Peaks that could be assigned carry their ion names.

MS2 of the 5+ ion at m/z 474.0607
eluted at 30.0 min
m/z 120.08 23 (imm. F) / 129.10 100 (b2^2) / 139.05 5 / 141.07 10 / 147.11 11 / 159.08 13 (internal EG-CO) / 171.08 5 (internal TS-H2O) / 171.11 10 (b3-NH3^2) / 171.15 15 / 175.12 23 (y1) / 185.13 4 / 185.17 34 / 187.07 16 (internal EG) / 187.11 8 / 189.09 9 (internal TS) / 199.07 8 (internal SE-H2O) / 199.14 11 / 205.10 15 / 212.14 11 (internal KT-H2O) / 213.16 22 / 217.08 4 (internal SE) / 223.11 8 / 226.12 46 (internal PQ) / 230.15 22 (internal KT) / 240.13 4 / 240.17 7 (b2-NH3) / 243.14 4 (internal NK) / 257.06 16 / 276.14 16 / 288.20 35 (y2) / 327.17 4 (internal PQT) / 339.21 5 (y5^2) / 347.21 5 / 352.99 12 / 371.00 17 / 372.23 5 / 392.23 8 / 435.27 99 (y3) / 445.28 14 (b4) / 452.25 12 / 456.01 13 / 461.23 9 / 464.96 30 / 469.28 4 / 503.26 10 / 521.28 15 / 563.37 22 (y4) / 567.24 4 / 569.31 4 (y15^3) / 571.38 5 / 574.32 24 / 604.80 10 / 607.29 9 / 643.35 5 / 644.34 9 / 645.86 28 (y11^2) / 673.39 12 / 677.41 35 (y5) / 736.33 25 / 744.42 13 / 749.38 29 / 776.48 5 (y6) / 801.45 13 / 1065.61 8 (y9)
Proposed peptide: KKTSSEGETKPQTSTVNKFLR
Chance of being right: 0.99
Elemental formula: C101H172N30O35; Theoretical neutral mass: 2365.2601 Da; Error: +2.9 ppm; Bond coverage: 11 of 20; From protein: Leucine-rich repeat-containing protein 31 (LRRC31, Q6UY01); Position in protein: 6-26; Precursor neutral mass: 2365.267 Da

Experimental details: organism=Homo sapiens. The digestion used trypsin. Ion dissociation was performed by HCD.